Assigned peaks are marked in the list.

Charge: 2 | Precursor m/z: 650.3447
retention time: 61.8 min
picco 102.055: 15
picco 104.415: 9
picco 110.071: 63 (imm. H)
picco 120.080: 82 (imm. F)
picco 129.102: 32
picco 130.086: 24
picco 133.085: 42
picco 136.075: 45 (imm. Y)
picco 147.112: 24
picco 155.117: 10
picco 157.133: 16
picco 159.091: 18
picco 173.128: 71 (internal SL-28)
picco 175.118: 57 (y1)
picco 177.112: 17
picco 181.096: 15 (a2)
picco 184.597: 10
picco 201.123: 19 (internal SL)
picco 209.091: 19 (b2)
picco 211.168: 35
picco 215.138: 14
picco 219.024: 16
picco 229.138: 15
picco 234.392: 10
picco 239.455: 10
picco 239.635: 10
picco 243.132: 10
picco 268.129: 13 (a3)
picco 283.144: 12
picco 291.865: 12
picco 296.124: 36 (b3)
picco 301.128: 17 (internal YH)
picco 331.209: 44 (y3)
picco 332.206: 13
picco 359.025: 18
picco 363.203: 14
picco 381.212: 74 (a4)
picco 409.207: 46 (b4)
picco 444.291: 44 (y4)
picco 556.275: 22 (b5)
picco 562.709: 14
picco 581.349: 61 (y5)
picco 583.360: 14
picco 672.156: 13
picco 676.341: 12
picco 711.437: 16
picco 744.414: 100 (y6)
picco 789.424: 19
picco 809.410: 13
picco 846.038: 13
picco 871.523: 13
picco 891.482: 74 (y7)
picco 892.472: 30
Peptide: [-17.0265]-QPSLFYHLGVR - near certain
Mods: cyclisation to pyroglutamate on the N-terminus
Molecular formula: C62H90N16O15
Calculated mass: 1298.6772 Da
Error: -1.8 ppm
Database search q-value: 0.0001

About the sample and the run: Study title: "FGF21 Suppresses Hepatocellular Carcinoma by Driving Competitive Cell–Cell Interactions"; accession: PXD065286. Sample species: Canis lupus familiaris. The enzyme used for digestion was trypsin. The experiment used Q Exactive as its mass spectrometer.